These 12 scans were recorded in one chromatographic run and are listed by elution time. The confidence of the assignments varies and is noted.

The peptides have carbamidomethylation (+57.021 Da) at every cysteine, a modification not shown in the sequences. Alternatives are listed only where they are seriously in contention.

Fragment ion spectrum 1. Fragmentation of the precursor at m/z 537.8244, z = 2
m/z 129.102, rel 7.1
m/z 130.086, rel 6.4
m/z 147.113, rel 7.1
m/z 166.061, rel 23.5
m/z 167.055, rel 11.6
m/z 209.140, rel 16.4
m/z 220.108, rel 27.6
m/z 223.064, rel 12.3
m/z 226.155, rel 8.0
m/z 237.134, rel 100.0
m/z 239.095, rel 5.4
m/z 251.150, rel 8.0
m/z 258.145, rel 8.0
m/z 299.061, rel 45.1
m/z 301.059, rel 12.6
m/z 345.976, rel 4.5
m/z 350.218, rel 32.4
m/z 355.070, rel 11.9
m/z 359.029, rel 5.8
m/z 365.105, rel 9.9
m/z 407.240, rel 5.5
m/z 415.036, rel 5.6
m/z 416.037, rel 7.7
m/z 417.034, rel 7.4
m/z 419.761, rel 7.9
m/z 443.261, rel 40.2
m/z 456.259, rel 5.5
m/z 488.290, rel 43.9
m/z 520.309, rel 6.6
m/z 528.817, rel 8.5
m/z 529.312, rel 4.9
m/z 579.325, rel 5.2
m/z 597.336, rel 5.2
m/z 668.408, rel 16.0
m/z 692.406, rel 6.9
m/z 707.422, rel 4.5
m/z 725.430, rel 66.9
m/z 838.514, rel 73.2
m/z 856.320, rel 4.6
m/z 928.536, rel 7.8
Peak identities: y1+ +K (147.113) | y4+ +PAQ (443.261) | y6+ +PK (668.408) | y7+ +G (725.430) | y8+ +L (838.514) | y8++ (419.761) | y9++ +H (488.290) | b2+ +VH (237.134) | b3+ +L (350.218) | b4+ +G (407.240) | b9+ (928.536) | y1-H2O+ (129.102) | y1-NH3+ (130.086) | y2-NH3+ (258.145) | b9-NH3++ (456.259) | a2+ (209.140) | parent-H2O++ (528.817) | parent-NH3++ (529.312) | int. PK (226.155) | int. HL (251.150)
Suggested sequence: VHLGPKPAQK
Confidence: very strong, 99%
Runners-up: n/a
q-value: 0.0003
Source protein: Hexokinase-2 (HXK2, P83776)
Location: 2-11
Residues the ladder does not order: P5-K6, P7-Q9

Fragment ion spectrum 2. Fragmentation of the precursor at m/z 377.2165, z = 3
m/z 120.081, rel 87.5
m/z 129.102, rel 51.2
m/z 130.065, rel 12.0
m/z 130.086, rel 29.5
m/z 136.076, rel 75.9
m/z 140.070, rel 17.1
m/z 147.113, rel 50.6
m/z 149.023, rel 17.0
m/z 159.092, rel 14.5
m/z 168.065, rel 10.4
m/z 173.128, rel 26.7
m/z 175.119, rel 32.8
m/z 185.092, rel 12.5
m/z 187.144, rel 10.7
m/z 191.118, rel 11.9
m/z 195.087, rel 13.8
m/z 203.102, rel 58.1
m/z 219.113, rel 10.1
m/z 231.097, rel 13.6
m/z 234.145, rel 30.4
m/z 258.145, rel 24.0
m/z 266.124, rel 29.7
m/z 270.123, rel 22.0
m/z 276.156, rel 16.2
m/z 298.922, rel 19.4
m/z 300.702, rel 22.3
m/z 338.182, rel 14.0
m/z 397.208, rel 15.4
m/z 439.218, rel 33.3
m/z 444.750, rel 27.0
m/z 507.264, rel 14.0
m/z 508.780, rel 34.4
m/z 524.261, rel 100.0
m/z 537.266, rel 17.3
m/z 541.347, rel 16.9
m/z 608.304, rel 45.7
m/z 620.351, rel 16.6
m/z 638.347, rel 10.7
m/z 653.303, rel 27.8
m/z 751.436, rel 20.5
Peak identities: y1+ +K (147.113) | y2+ +S (234.145) | y3+ +Y (397.208) | y5+ +QL (638.347) | y6+ +I (751.436) | y7++ +H (444.750) | y9++ +AG (508.780) | b6+ (620.351) | y1-H2O+ (129.102) | y1-NH3+ (130.086) | int. AGH (266.124) | immonium Y (136.076)
Suggested sequence: IAGHIQLYSK
Confidence: very strong, 99%
Runners-up: n/a
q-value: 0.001
Source protein: Clathrin heavy chain (CHC1, A0A1D8PPS9)
Location: 180-189
Residues the ladder does not order: A2-G3

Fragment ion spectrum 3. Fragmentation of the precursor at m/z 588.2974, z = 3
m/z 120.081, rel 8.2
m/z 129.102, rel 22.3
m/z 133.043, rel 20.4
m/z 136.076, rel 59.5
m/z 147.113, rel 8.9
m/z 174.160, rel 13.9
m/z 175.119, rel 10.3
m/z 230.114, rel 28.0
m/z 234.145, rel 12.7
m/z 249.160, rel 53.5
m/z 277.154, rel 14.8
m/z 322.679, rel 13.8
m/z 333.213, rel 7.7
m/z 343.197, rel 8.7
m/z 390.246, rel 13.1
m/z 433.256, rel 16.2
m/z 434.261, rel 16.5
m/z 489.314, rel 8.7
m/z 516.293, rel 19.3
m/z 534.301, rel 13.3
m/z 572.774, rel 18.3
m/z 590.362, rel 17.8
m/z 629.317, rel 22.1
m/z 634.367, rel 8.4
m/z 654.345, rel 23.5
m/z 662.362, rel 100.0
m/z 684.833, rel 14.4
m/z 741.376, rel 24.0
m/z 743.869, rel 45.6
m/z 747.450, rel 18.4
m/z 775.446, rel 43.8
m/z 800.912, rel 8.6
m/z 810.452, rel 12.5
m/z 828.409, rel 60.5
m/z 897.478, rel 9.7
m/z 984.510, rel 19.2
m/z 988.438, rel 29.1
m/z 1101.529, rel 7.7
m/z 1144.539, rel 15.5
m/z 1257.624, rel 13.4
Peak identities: y1+ +K (147.113) | y2+ +S (234.145) | y3+ +V (333.213) | y4+ +T (434.261) | y6+ +GY (654.345) | y7+ +S (741.376) | y8+ +S (828.409) | y9+ +C (988.438) | y10+ +L (1101.529) | b3+ +RYL (433.256) | b4+ +T (534.301) | b5+ +Q (662.362) | b6+ +L (775.446) | y1-H2O+ (129.102) | b4-H2O+ (516.293) | b5-H2O++ (322.679) | a5+ (634.367) | a6+ (747.450) | int. TQ (230.114) | int. YL-CO (249.160) | int. YL (277.154) | int. LTQ (343.197) | immonium C(cam) (133.043) | immonium Y (136.076)
Suggested sequence: RYLTQLCSSGYTVSK
Confidence: very strong, 99%
Runners-up: n/a
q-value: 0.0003
Source protein: pH-regulated antigen PRA1 (PRA1, P87020)
Location: 151-165
Residues the ladder does not order: R1-L3, G10-Y11

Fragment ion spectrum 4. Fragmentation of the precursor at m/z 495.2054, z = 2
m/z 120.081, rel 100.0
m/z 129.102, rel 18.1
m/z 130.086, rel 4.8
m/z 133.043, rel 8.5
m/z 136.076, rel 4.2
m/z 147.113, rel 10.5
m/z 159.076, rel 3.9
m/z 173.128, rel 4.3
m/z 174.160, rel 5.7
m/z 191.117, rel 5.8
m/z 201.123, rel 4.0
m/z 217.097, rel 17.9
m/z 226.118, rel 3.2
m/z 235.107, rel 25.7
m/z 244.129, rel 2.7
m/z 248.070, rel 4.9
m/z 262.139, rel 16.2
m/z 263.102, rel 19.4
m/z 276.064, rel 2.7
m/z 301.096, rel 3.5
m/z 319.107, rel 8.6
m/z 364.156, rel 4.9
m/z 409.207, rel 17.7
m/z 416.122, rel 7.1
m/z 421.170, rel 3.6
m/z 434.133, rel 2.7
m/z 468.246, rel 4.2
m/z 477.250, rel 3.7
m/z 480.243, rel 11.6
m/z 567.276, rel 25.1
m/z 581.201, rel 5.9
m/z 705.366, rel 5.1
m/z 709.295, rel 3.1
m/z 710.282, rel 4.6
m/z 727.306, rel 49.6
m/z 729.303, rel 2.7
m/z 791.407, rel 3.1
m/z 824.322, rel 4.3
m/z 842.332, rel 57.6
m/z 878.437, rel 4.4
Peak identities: y1+ +K (147.113) | y2+ +D (262.139) | y3+ +F (409.207) | y4+ +A (480.243) | y5+ +S (567.276) | y6+ +C (727.306) | y6++ (364.156) | y7+ +D (842.332) | b2+ +FD (263.102) | b5+ +CSA (581.201) | y1-H2O+ (129.102) | y1-NH3+ (130.086) | y2-H2O+ (244.129) | y6-H2O+ (709.295) | y6-NH3+ (710.282) | y7-H2O+ (824.322) | a2+ (235.107) | int. SA (159.076) | int. CS (248.070) | int. DC (276.064) | int. CSA-H2O (301.096) | int. CSA (319.107) | int. SAFD (421.170) | int. DCSA (434.133) | immonium F (120.081) | immonium C(cam) (133.043)
Suggested sequence: FDCSAFDK
Confidence: very strong, 99%
Runners-up: n/a
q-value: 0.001
Source protein: Cell surface GPI-anchored protein ECM33 (ECM331, Q5AGC4)
Location: 328-335
Residues the ladder does not order: none

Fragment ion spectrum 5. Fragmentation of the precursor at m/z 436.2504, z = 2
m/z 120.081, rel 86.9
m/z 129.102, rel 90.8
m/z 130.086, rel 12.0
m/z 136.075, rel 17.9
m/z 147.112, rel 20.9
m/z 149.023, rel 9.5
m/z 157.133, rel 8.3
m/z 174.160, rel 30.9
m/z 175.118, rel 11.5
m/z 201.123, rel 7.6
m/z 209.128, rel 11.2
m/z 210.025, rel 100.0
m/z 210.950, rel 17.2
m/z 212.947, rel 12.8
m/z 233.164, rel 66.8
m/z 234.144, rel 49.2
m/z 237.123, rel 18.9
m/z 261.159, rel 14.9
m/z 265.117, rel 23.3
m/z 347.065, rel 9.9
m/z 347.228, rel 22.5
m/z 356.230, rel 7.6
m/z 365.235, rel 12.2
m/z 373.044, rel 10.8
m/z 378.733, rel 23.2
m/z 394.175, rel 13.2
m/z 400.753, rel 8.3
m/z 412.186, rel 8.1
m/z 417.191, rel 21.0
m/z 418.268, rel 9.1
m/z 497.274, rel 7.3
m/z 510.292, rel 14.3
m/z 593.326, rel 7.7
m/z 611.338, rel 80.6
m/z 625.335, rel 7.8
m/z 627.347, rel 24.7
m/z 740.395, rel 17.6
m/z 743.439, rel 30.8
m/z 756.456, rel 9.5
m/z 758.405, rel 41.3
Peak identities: y1+ +K (147.112) | y2+ +S (234.144) | y3+ +I (347.228) | y4+ +Y (510.292) | y5+ +T (611.338) | y6+ +F (758.405) | b2+ +LF (261.159) | y1-H2O+ (129.102) | y1-NH3+ (130.086) | y5-H2O+ (593.326) | y6-H2O+ (740.395) | a2+ (233.164) | int. IS (201.123) | int. TY-CO (237.123) | int. TY (265.117) | int. FTY-H2O (394.175) | int. FTY (412.186) | immonium F (120.081) | immonium Y (136.075)
Suggested sequence: LFTYISK
Confidence: very strong, 98%
Runners-up: n/a
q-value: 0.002
Source protein: Alpha,alpha-trehalose-phosphate synthase [UDP-forming] (TPS1, Q92410)
Location: 447-453
Residues the ladder does not order: none

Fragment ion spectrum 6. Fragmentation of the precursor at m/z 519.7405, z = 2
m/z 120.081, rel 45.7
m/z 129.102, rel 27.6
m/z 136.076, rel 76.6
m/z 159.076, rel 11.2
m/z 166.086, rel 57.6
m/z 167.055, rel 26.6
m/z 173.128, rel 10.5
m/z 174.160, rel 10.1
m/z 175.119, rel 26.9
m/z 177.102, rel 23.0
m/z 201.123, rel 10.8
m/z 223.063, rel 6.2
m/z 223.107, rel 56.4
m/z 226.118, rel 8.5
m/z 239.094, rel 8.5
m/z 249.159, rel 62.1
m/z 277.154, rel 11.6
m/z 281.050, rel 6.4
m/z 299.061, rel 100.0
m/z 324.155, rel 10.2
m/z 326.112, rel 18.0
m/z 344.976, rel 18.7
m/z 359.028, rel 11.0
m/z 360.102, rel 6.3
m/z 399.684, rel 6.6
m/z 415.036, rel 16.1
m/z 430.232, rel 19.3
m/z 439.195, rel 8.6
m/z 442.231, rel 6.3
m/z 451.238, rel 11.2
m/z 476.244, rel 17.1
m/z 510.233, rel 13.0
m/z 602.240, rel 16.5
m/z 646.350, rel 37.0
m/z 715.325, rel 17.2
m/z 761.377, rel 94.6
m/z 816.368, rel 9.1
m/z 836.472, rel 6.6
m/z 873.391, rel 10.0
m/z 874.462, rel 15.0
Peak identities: -
Suggested sequence: no confident match

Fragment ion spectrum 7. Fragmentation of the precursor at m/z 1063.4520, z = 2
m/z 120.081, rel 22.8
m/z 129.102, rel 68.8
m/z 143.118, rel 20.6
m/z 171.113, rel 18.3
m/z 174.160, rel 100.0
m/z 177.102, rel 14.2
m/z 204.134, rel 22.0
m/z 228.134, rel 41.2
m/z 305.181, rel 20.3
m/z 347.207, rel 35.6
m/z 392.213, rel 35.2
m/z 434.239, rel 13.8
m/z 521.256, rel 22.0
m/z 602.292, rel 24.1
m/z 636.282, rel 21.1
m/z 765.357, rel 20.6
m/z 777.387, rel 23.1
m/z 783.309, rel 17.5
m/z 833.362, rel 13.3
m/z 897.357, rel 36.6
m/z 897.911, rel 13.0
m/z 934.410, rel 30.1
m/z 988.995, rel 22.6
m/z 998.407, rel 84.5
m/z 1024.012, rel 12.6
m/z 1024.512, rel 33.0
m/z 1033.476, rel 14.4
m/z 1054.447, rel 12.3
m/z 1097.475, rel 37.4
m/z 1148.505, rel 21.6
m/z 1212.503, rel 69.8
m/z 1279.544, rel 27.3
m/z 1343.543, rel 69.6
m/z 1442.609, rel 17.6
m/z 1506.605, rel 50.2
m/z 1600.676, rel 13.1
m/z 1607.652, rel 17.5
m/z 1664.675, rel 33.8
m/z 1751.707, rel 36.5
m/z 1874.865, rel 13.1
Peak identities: y2+ +GK (204.134) | y3+ +T (305.181) | y4+ +S (392.213) | y5+ +E (521.256) | y6+ +D (636.282) | y8+ +NM[Oxidation] (897.357) | y9+ +T (998.407) | y10+ +V (1097.475) | y11+ +D (1212.503) | y12+ +M (1343.543) | y13+ +Y (1506.605) | y14+ +T (1607.652) | y15+ +G (1664.675) | y16+ +S (1751.707) | b2+ +GI (171.113) | b3+ +G (228.134) | y1-H2O+ (129.102) | y8-CH4SO+ (833.362) | y9-CH4SO+ (934.410) | y10-CH4SO+ (1033.476) | y11-CH4SO+ (1148.505) | y12-CH4SO+ (1279.544) | y13-CH4SO+ (1442.609) | y15-CH4SO+ (1600.676) | b7-H2O+ (602.292) | b8-H2O+ (765.357) | a2+ (143.118) | parent-H2O++ (1054.447) | immonium F (120.081)
Suggested sequence: GIGFSGTYMDVTNM[Oxidation]DESTGK
Confidence: very strong, 99%
Runners-up: n/a
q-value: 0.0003
Source protein: Probable circularly permuted 1,3-beta-glucanase TOS1 (TOS1, A0A1D8PJA8)
Location: 42-61
Residues the ladder does not order: G1-I2, N13-M14, G19-K20

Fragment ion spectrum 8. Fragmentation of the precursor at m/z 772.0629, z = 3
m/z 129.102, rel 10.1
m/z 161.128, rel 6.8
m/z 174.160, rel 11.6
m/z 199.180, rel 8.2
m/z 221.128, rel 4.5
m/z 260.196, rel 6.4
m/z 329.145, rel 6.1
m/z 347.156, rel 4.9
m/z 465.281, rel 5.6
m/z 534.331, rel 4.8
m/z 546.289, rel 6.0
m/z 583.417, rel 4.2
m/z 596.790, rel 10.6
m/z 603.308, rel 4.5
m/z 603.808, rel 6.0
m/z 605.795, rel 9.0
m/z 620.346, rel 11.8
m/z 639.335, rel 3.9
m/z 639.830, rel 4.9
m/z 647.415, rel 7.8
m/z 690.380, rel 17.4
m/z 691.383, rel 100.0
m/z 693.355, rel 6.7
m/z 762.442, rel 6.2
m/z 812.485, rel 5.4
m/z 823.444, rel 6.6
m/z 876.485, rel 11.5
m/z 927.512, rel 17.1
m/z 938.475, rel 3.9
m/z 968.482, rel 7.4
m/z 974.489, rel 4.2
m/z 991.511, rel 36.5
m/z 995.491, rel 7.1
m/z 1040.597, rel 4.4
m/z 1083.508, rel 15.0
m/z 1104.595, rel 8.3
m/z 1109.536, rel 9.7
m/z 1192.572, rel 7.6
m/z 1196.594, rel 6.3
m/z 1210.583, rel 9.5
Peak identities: -
Suggested sequence: unidentified

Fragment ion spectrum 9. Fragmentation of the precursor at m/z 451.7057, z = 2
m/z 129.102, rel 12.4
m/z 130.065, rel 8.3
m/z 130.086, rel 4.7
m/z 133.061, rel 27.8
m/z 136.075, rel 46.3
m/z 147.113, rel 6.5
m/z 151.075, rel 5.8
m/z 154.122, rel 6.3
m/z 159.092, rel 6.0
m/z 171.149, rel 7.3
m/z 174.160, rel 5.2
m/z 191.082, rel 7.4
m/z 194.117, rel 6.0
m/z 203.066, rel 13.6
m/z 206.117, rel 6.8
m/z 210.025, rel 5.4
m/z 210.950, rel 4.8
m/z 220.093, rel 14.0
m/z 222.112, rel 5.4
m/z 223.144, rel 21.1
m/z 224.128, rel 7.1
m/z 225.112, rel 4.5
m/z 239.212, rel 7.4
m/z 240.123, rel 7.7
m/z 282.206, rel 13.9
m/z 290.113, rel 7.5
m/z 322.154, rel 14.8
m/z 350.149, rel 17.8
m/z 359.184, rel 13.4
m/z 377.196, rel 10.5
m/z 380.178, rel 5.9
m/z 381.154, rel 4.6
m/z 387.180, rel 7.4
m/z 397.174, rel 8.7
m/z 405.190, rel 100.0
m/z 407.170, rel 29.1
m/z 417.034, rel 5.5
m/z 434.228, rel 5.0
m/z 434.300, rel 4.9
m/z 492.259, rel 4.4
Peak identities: -
Suggested sequence: no confident match

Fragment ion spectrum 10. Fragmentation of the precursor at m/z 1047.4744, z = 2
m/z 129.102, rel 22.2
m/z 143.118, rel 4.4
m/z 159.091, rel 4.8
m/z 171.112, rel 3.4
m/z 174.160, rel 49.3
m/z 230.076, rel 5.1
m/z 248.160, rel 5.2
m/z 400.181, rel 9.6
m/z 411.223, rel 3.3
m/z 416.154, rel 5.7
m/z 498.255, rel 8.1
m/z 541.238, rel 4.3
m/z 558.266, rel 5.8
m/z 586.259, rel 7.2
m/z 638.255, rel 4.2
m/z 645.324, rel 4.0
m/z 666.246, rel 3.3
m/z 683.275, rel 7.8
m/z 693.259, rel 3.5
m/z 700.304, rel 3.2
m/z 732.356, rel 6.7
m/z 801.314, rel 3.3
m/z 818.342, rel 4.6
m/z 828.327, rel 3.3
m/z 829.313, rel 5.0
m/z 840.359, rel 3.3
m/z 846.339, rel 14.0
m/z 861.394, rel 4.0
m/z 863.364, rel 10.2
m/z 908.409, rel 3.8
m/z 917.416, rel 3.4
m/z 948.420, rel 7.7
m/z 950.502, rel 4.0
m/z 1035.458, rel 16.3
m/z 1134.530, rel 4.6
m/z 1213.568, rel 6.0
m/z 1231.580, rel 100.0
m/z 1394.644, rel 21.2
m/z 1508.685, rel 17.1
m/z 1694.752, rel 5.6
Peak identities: y2+ +TK (248.160) | y3+ +Y (411.223) | y4+ +S (498.255) | y5+ +F (645.324) | y6+ +S (732.356) | y7+ +E (861.394) | y8+ +S (948.420) | y9+ +S (1035.458) | y10+ +V (1134.530) | y11+ +P (1231.580) | y12+ +Y (1394.644) | y13+ +N (1508.685) | y14+ +W (1694.752) | b2+ +GL (171.112) | b4+ +ND (400.181) | b5+ +W (586.259) | b6+ +N (700.304) | b7+ +Y (863.364) | y1-H2O+ (129.102) | y11-H2O+ (1213.568) | b6-NH3+ (683.275) | b7-NH3+ (846.339) | a2+ (143.118) | a5+ (558.266) | int. ND (230.076) | int. NDW (416.154) | immonium W (159.091)
Suggested sequence: GLNDWNYPVSSESFSYTK
Confidence: very strong, 99%
Runners-up: n/a
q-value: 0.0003
Residues the ladder does not order: G1-L2, N3-D4, T17-K18

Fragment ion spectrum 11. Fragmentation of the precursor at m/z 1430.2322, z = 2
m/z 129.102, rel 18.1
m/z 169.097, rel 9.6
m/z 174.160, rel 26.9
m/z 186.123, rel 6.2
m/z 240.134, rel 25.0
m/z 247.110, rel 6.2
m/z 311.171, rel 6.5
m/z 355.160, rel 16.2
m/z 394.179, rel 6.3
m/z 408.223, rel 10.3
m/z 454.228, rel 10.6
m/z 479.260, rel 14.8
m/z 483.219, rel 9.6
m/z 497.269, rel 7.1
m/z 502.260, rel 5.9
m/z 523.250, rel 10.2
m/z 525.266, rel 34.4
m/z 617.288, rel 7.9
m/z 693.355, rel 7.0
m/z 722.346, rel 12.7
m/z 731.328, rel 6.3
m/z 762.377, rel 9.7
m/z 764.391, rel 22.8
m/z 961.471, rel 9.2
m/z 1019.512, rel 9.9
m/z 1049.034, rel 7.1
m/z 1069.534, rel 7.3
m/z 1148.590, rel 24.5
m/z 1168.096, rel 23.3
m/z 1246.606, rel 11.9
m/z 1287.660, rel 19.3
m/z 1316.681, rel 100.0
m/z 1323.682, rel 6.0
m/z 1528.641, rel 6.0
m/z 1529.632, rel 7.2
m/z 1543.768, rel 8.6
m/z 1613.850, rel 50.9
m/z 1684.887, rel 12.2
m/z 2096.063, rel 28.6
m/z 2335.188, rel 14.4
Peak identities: y10+ (1148.590) | y12+ +PA (1316.681) | y15+ +PTV (1613.850) | y16+ +A (1684.887) | y20+ (2096.063) | y23+ +PAA (2335.188) | y23++ (1168.096) | y26++ +PAA (1287.660) | b5+ (454.228) | b6+ +A (525.266) | b8+ +PA (693.355) | b9+ +A (764.391) | b14+ (1246.606) | b17+ +PTV (1543.768) | y1-H2O+ (129.102) | a6+ (497.269) | int. AP (169.097) | int. APA (240.134) | int. APAA (311.171) | int. PQE (355.160) | int. PAAPA (408.223) | int. PAAPAA (479.260) | int. PADQA (483.219) | int. PAPQE (523.250)
Suggested sequence: DVAPAAPAAPADQAPTVPAPQEFNTAITK
Confidence: strong, 90%
Runners-up: n/a
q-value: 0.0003
Source protein: Extent of cell elongation protein 1 (ECE1, Q07730)
Location: 32-60
Residues the ladder does not order: D1-A3, P4-A5, P7-A8, P10-Q13, P15-V17, P18-A19, P20-K29

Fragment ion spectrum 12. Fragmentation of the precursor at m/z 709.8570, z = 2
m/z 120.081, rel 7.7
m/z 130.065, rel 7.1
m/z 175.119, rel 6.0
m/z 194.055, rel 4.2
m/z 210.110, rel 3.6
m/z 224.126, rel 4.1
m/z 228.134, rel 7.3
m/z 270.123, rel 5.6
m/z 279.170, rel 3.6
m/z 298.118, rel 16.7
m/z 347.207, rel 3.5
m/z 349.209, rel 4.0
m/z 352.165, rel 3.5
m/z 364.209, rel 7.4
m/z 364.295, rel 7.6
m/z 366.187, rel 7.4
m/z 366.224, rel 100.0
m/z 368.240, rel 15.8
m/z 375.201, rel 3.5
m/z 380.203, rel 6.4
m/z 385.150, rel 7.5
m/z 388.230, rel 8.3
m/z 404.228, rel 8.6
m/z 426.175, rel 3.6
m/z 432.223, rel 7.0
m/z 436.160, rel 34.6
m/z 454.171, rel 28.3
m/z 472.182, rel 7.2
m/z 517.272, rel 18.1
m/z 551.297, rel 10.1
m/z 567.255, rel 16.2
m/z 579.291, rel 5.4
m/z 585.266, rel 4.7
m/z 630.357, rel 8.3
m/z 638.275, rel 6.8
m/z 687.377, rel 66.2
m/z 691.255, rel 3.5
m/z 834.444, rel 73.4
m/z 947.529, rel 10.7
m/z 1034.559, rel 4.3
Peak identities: y1+ +R (175.119) | y3+ +NV (388.230) | y4+ +E (517.272) | y5+ +L (630.357) | y6+ +G (687.377) | y7+ +F (834.444) | y8+ +L (947.529) | y9+ +S (1034.559) | b2+ +[Gln->pyro-Glu]-QW (298.118) | b3+ +S (385.150) | b4+ +S (472.182) | b5+ +L (585.266) | b4-H2O+ (454.171) | b5-H2O+ (567.255) | a2+ (270.123) | immonium F (120.081)
Suggested sequence: [Gln->pyro-Glu]-QWSSLFGLENVR
Confidence: very strong, 99%
Runners-up: n/a
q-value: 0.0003
Source protein: Csh1p (CSH1, Q59QH2)
Location: 247-258
Residues the ladder does not order: Q1-W2, N10-V11

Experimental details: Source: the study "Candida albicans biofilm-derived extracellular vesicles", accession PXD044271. The biological source of the sample is Candida albicans. The sample: strain: SC5314; material: biofilm-derived extracellular vesicles; medium: RPMI 1640 with HEPES; time: 48 h biofilm growth. Protease used: trypsin. Mass spectrometer: Q Exactive HF.